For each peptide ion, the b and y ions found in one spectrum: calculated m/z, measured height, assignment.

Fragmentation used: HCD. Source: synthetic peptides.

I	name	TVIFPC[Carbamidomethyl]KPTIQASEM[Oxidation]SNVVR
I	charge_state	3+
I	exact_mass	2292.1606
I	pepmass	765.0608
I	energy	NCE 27
M/Z       int       label
=============================
175.119   5         y(1)
201.123   53        b(2)
274.187   4         y(2)
314.207   45        b(3)
373.256   2         y(3)
425.708   1         y(7)^2
461.276   9         b(4)
469.224   2         y(8)^2
487.299   2         y(4)
504.743   1         y(9)^2
568.772   2         y(10)^2
574.331   6         y(5)
678.871   2         b(12)^2
721.366   8         y(6)
722.387   3         b(13)^2
724.364   3         y(13)^2
788.412   5         y(14)^2
850.409   7         y(7)
868.427   5         y(15)^2
916.953   100       y(16)^2
937.441   18        y(8)
990.487   44        y(17)^2
1008.478  14        y(9)
1010.498  3         b(18)^2
1044.555  3         b(9)
1047.030  23        y(18)^2
1136.536  7         y(10)
1157.639  5         b(10)
1285.697  1         b(11)
1447.721  11        y(13)

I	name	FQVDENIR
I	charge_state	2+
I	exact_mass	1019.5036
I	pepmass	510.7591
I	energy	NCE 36
M/Z       int       label
=============================
175.119   30        y(1)
276.134   30        b(2)
288.203   5         y(2)
402.246   15        y(3)
531.289   46        y(4)
646.315   51        y(5)
745.384   100       y(6)
873.442   9         y(7)

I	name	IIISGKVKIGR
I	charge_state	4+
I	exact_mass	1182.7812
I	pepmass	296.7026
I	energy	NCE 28
M/Z       int       label
=============================
175.119   3         y(1)
227.175   4         b(2)
232.140   9         y(2)
345.224   13        y(3)
350.745   9         y(6)^2
379.256   17        y(7)^2
422.772   100       y(8)^2
473.319   28        y(4)
479.314   23        y(9)^2
572.388   24        y(5)
700.483   1         y(6)
757.504   2         y(7)
844.536   2         y(8)

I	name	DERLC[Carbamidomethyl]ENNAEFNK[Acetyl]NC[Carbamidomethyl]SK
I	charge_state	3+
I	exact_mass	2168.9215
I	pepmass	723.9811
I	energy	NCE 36
M/Z       int       label
=============================
147.113   26        y(1)
234.145   30        y(2)
245.077   17        b(2)
394.175   59        y(3)
401.178   42        b(3)
459.193   18        b(7)^2
508.218   90        y(4)
514.262   41        b(4)
516.214   29        b(8)^2
551.733   43        b(9)^2
674.293   57        b(5)
678.324   69        y(5)
684.304   4         y(11)^2
792.367   86        y(6)
803.335   78        b(6)
917.378   70        b(7)
939.435   100       y(7)
1031.421  53        b(8)
1068.478  49        y(8)
1102.458  21        b(9)
1139.515  13        y(9)
1231.501  35        b(10)
1492.612  5         b(12)

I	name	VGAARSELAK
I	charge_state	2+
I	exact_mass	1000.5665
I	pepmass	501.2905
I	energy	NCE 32
M/Z       int       label
=============================
147.113   54        y(1)
157.097   16        b(2)
218.150   39        y(2)
228.134   7         b(3)
331.234   16        y(3)
336.177   7         b(7)^2
423.246   12        y(8)^2
451.756   34        y(9)^2
671.347   82        b(7)
774.447   11        y(7)
784.431   63        b(8)
845.484   11        y(8)
855.468   100       b(9)
902.505   55        y(9)

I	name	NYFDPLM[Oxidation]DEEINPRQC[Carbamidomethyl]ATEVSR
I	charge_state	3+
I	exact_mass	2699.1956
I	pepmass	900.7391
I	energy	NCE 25
M/Z       int       label
=============================
278.114   37        b(2)
361.219   3         y(3)
425.182   19        b(3)
540.209   9         b(4)
602.299   14        y(10)^2
659.320   8         y(11)^2
715.862   8         y(12)^2
780.383   7         y(13)^2
844.905   12        y(14)^2
902.418   15        y(15)^2
975.936   16        y(16)^2
1032.478  8         y(17)^2
1081.004  100       y(18)^2
1106.537  15        y(9)
1138.518  42        y(19)^2
1212.052  34        y(20)^2

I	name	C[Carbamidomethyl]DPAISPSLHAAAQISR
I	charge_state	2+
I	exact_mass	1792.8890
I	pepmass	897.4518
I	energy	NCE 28
M/Z       int       label
=============================
175.119   5         y(1)
262.151   5         y(2)
276.065   9         b(2)
373.118   5         b(3)
375.235   2         y(3)
444.155   25        b(4)
557.239   20        b(5)
574.331   5         y(5)
575.820   11        y(11)^2
619.336   16        y(12)^2
644.271   14        b(6)
645.368   5         y(6)
675.878   5         y(13)^2
716.405   7         y(7)
759.923   100       y(15)^2
853.464   14        y(8)
1078.499  2         b(10)
1150.633  48        y(11)
1220.573  2         b(12)
1237.665  52        y(12)
1350.749  7         y(13)

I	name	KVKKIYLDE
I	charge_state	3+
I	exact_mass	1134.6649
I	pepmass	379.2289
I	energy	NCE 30
M/Z       int       label
=============================
148.060   100       y(1)
228.171   16        b(2)
263.087   35        y(2)
356.266   16        b(3)
380.758   29        b(6)^2
437.300   35        b(7)^2
494.813   64        b(8)^2
597.445   13        b(5)
760.508   29        b(6)

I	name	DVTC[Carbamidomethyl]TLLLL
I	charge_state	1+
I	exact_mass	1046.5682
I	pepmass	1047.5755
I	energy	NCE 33
M/Z       int       label
=============================
215.103   58        b(2)
245.186   12        y(2)
316.150   100       b(3)
577.229   43        b(5)
690.313   45        b(6)
803.397   21        b(7)

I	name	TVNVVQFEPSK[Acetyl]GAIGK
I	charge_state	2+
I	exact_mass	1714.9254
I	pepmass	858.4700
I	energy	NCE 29
M/Z       int       label
=============================
147.113   4         y(1)
201.123   22        b(2)
204.134   18        y(2)
315.166   98        b(3)
317.218   11        y(3)
414.235   73        b(4)
445.277   19        y(5)
513.303   20        b(5)
615.382   9         y(6)
641.362   4         b(6)
788.430   7         b(7)
799.467   100       y(8)
917.473   3         b(8)
928.510   37        y(9)
1075.578  70        y(10)
1203.637  61        y(11)
1302.705  65        y(12)
1401.774  12        y(13)
1515.817  8         y(14)

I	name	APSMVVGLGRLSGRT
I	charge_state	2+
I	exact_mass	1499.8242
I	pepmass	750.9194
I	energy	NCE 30
M/Z       int       label
=============================
120.066   5         y(1)
169.097   10        b(2)
256.129   15        b(3)
333.188   5         y(3)
387.170   21        b(4)
420.220   10        y(4)
458.770   8         y(9)^2
486.238   36        b(5)
508.304   8         y(10)^2
533.304   16        y(5)
557.838   6         y(11)^2
585.307   18        b(6)
623.358   7         y(12)^2
642.328   7         b(7)
666.874   6         y(13)^2
691.390   100       b(14)^2
715.401   17        y(14)^2
916.532   9         y(9)
968.535   7         b(10)
1015.601  6         y(10)
1168.651  4         b(12)

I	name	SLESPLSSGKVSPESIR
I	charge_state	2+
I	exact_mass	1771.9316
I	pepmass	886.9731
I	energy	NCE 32
M/Z       int       label
=============================
175.119   30        y(1)
201.123   37        b(2)
288.203   7         y(2)
330.166   22        b(3)
375.235   13        y(3)
417.198   13        b(4)
514.251   9         b(5)
573.809   15        y(11)^2
601.330   26        y(5)
627.335   7         b(6)
630.351   7         y(12)^2
678.878   100       y(13)^2
688.362   46        y(6)
714.367   7         b(7)
722.394   57        y(14)^2
786.915   24        y(15)^2
787.431   43        y(7)
843.457   4         y(16)^2
915.526   11        y(8)
972.547   33        y(9)
1059.579  37        y(10)
1085.584  11        b(11)
1146.611  41        y(11)
1172.616  4         b(12)
1259.695  11        y(12)
1356.748  52        y(13)
1443.780  11        y(14)
1572.823  4         y(15)